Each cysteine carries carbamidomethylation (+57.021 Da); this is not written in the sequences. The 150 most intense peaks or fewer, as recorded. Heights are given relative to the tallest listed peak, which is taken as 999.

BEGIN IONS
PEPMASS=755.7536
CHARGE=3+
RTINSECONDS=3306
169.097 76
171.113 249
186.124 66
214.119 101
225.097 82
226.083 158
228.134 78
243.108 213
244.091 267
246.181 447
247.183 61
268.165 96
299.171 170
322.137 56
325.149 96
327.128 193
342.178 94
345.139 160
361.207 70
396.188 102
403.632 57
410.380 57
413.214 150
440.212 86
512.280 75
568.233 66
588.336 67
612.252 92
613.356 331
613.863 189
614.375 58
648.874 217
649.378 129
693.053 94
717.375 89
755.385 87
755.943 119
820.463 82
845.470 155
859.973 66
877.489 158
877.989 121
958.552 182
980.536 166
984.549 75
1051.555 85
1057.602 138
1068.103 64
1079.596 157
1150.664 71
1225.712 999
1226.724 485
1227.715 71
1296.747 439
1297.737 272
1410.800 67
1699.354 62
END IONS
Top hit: AVQNVNETIAPAVIKENLDVK (confidence 99%)
PTMs: none
Explained intensity: 75%
Cleavages seen: 13 of 20
Protein match: Enolase (ASPBRDRAFT_129036, A0A1L9UGE4)
Residues: 65-85
Protein's organism: Aspergillus brasiliensis
Measured neutral mass: 2264.239 Da
Stretches of unproven order: A1-V2, E7-I9, P11-V13, N17-L18, V20-K21
Annotated peaks: {"246.181": "y(2) +VK", "361.207": "y(3) +D", "588.336": "y(5) +NL", "717.375": "y(6) +E", "845.470": "y(7) +K", "958.552": "y(8) +I", "1225.712": "y(11) +PAV", "613.356": "y(11)^2", "1296.747": "y(12) +A", "648.874": "y(12)^2", "820.463": "y(15)^2 +ETI", "877.489": "y(16)^2 +N", "171.113": "b(2) +AV", "299.171": "b(3) +Q", "413.214": "b(4) +N", "512.280": "b(5) +V", "396.188": "b(4)-NH3", "1051.555": "b(20)-NH3^2", "169.097": "int(AP)", "186.124": "int(NV-CO)", "214.119": "int(NV)", "226.083": "int(NE-H2O)", "228.134": "int(VQ)", "243.108": "int(QN)", "244.091": "int(NE)", "268.165": "int(PAV)", "327.128": "int(NET-H2O)", "342.178": "int(VQN)", "345.139": "int(NET)", "247.183": "y(2) isotope", "613.863": "y(11)^2 isotope", "649.378": "y(12)^2 isotope", "877.989": "y(16)^2 isotope", "1226.724": "y(11) isotope"}

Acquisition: Sampled organism(s): Aspergillus brasiliensis CBS 101740. Peptides were produced with trypsin as the protease. The measurements were made on Q Exactive HF.